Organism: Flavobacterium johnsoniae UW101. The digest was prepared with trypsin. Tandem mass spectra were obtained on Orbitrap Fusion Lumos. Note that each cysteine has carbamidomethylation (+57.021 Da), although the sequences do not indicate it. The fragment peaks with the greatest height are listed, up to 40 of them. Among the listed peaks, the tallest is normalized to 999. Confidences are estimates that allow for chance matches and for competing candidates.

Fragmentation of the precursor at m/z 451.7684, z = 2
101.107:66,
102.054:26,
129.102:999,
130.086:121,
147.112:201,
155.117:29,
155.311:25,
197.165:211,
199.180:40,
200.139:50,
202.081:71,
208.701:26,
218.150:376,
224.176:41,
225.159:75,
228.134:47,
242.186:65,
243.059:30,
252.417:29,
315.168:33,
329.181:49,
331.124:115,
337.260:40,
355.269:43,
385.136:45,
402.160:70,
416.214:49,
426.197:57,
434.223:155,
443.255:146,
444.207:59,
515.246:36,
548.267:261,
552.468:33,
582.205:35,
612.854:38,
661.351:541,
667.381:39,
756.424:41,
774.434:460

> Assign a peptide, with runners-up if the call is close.
KLINSEAK [near certain, 99%]

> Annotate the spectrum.
101.107: a1 | 102.054: imm E | 129.102: y1-H2O | 130.086: y1-NH3 | 147.112: y1 | 200.139: y2-H2O | 202.081: internal NS | 218.150: y2 | 224.176: b2-H2O | 225.159: b2-NH3 | 228.134: internal IN | 242.186: b2 | 315.168: internal INS | 329.181: y3-H2O | 331.124: internal NSE | 337.260: b3-H2O | 355.269: b3 | 402.160: internal NSEA | 416.214: y4-H2O | 434.223: y4 | 443.255: precursor-NH3^2+ | 444.207: internal INSE | 548.267: y5 | 661.351: y6 | 667.381: b6-H2O | 756.424: b7 | 774.434: y7

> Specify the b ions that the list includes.
b2, b3 and b7.